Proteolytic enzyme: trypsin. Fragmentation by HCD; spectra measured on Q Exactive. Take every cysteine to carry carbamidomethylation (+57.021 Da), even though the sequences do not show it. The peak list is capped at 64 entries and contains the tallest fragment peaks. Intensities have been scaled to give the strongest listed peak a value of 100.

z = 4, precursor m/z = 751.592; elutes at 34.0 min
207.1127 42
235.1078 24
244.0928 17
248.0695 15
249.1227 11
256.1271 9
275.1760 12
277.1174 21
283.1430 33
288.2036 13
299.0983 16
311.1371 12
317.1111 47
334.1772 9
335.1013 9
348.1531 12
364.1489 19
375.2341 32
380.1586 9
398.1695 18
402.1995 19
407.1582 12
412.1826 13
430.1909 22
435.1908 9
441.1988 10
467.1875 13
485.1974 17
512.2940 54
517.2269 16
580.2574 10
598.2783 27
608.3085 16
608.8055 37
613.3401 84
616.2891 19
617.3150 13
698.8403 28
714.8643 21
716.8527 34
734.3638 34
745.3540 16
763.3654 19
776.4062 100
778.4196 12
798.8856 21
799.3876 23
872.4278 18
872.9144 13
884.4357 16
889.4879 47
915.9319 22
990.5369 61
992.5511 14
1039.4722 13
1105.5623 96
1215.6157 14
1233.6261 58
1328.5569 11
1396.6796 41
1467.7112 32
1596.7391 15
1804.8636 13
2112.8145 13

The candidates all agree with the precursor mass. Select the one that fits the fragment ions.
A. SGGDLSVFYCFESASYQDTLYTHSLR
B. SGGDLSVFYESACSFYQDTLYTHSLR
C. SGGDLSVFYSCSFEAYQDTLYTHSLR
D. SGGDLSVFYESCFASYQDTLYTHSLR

C, namely SGGDLSVFYSCSFEAYQDTLYTHSLR. How many b and y ions does each candidate match? 18 for A, 18 for B, 24 for C and 18 for D.

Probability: 99%
What each peak is: 207.1127 = internal SF-28; 235.1078 = internal SF; 244.0928 = internal QD; 248.0695 = internal SC; 249.1227 = internal FE-28; 277.1174 = internal FE; 283.1430 = internal FY-28; 288.2036 = y2; 299.0983 = b4-18; 311.1371 = internal FY; 317.1111 = b4; 334.1772 = internal SVF; 335.1013 = internal SCS; 348.1531 = internal FEA; 364.1489 = internal SFE; 375.2341 = y3; 380.1586 = internal FYS-18; 398.1695 = internal FYS; 402.1995 = a5; 407.1582 = internal YQD; 412.1826 = b5-18; 430.1909 = b5; 512.2940 = y4; 517.2269 = b6; 598.2783 = b7-18; 608.3085 = y10-18^2; 608.8055 = y10-17^2; 613.3401 = y5; 616.2891 = b7; 617.3150 = y10^2; 698.8403 = y11^2; 734.3638 = y12^2; 745.3540 = b8-18; 763.3654 = b8; 776.4062 = y6; 798.8856 = y13^2; 799.3876 = y13^2 isotope; 872.4278 = y14^2; 889.4879 = y7; 915.9319 = y15^2; 990.5369 = y8; 1039.4722 = y17^2; 1105.5623 = y9; 1215.6157 = y10-18; 1233.6261 = y10; 1396.6796 = y11; 1467.7112 = y12; 1596.7391 = y13